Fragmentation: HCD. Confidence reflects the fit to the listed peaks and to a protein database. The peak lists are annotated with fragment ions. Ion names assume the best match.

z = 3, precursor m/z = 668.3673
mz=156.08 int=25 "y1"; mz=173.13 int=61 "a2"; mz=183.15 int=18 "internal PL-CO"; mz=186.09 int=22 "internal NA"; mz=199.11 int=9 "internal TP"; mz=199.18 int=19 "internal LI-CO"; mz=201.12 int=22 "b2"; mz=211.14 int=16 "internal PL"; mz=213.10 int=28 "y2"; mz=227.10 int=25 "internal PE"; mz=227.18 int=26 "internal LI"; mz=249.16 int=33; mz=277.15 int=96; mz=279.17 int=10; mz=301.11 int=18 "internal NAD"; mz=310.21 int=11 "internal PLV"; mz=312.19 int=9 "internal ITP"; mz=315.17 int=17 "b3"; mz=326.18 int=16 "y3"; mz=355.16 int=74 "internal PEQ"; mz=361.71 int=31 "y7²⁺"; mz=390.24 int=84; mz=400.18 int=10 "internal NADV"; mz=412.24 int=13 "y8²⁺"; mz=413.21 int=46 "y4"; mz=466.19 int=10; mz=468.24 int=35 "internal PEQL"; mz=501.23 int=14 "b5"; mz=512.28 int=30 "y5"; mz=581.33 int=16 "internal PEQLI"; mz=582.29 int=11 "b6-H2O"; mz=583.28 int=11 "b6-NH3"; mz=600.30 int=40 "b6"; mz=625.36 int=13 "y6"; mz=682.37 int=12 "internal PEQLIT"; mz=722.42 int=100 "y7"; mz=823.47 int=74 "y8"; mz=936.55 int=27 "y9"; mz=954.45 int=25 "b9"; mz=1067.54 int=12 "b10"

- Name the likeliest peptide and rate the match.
  SLNADVPEQLITPLVSLGH
Assignment confidence: 0.99

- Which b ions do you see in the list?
  b2, b3, b5, b6, b9 and b10.

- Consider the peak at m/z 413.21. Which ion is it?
  m/z 413.21 = y4; the last 4 residues (SLGH), charge 1+.